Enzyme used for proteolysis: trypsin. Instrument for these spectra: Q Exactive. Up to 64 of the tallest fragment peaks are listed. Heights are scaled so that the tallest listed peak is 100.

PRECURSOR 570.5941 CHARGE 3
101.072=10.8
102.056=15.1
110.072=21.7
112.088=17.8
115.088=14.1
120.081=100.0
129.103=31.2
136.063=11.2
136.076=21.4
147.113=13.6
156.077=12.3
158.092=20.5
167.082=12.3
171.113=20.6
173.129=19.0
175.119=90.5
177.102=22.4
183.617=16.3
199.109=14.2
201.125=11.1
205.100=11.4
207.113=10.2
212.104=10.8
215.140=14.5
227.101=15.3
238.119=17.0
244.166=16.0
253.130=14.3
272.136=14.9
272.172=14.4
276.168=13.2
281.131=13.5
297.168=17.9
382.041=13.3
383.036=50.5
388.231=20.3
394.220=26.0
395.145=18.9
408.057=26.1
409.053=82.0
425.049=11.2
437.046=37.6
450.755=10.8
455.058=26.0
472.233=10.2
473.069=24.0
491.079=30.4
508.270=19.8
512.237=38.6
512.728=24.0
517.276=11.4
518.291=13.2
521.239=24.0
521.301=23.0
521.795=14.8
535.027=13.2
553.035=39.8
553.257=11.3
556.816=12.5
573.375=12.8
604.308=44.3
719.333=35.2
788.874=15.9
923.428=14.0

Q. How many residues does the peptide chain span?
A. It has 15 residues.

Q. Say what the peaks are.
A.
| m/z | ion |
|---|---|
| 175.119 | y1 +R |
| 388.231 | y3 +VN |
| 517.276 | y4 +E |
| 604.308 | y5 +S |
| 719.333 | y6 +D |
| 923.428 | y8 +GF |
| 395.145 | b3 +ARS(ph) |
| 158.092 | y1-NH3 |
| 272.136 | y2-NH3 |
| 297.168 | b3-H3PO4 |
| 394.220 | b4-H3PO4 |
| 102.056 | imm E |
| 112.088 | imm R-NH3 |
| 120.081 | imm F |

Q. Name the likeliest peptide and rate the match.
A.
* ARS(ph)PPPTGFDSEVNR | 99%